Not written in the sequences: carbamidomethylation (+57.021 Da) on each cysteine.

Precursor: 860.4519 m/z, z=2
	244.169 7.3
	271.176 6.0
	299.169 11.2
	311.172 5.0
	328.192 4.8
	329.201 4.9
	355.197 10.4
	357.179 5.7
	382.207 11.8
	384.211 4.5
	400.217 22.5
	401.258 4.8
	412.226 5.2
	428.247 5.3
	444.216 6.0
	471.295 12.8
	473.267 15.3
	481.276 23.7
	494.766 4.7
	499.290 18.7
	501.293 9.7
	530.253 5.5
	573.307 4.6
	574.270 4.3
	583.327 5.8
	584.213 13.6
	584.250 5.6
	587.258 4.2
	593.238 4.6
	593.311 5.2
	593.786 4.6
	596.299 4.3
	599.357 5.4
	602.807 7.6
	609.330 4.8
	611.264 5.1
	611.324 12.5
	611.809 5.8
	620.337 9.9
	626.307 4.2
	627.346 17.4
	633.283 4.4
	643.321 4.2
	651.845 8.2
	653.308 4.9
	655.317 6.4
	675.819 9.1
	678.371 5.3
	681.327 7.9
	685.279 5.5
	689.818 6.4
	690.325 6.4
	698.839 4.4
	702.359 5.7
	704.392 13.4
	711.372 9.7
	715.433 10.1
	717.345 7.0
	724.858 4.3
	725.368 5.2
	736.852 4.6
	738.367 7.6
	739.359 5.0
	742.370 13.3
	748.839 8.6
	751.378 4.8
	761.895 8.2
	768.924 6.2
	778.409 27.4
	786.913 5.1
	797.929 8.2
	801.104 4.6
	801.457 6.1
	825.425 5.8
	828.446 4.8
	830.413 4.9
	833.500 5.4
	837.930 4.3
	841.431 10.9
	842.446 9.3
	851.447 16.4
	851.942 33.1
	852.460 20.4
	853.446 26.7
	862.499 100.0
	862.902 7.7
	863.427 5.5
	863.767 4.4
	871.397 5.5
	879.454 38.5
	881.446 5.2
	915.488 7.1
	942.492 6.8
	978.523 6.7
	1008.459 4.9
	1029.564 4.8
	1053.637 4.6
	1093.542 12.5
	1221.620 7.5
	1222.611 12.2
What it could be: {"AAGVTVQN(+0.98)VTGTFGTAPK": "99%"}
Modified residues: deamidation on N8
Precursor error: +3.1 ppm
Explained intensity: 39%
Backbone bonds with an ion: 10 of 17
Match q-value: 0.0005
Order not shown by the fragments: A1-V4, G11-T12, G14-A16, P17-K18
Peak identities: 244.169 (y2); 473.267 (y5); 620.337 (y6); 778.409 (y8); 879.454 (y9); 978.523 (y10); 1093.542 (y11); 1221.620 (y12); 711.372 (y14(2+)); 299.169 (b4); 400.217 (b5); 499.290 (b6); 627.346 (b7); 742.370 (b8); 841.431 (b9); 942.492 (b10); 602.807 (y12-NH3(2+)); 651.845 (y13-H2O(2+)); 702.359 (y14-H2O(2+)); 382.207 (b5-H2O); 481.276 (b6-H2O); 609.330 (b7-H2O); 271.176 (a4); 471.295 (a6); 851.447 (precursor-H2O(2+)); 851.942 (precursor-NH3(2+)); 428.247 (internal VTVQ)

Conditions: The sample under study is from Flavobacterium sp. F52. The sample: strain: DSM2064 (UW101); material: whole cells; medium: minimal A medium with xyloglucan. Digestion was done with trypsin. The measurements were made on Orbitrap Fusion.